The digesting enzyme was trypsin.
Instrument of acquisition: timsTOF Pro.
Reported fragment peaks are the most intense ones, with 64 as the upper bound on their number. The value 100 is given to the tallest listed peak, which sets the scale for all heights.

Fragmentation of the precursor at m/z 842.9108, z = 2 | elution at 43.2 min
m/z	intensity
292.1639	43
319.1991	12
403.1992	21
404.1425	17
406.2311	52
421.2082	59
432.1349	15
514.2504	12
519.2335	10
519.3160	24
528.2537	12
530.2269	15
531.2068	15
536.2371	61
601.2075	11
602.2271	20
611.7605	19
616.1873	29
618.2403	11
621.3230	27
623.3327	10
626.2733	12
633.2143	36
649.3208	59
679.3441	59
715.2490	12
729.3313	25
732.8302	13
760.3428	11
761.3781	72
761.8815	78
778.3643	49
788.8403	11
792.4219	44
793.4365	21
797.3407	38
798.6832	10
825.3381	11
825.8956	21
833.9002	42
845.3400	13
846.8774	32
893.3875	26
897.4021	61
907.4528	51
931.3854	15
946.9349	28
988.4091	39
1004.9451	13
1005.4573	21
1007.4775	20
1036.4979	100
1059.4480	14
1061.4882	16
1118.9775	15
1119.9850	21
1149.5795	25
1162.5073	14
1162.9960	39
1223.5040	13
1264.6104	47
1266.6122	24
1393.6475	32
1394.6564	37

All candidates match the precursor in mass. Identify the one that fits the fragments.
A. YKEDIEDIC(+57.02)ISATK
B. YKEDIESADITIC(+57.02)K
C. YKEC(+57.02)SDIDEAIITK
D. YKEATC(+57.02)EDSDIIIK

Answer A: YKEDIEDIC(+57.02)ISATK.

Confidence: 0.99
Ion assignments: 319.20: y3 +ATK, 406.23: y4 +S, 519.32: y5 +I, 679.34: y6 +C(+57.02), 792.42: y7 +I, 907.45: y8 +D, 1036.50: y9 +E, 1149.58: y10 +I, 1264.61: y11 +D, 1393.65: y12 +E, 761.38: y13^2+ +K, 292.16: b2 +YK, 421.21: b3 +E, 536.24: b4 +D, 649.32: b5 +I, 778.36: b6 +E, 893.39: b7 +D, 403.20: b3-H2O, 760.34: b6-H2O, 621.32: a5, 833.90: precursor-H2O^2+, 761.88: y13^2+ M+1, 1394.66: y12 M+1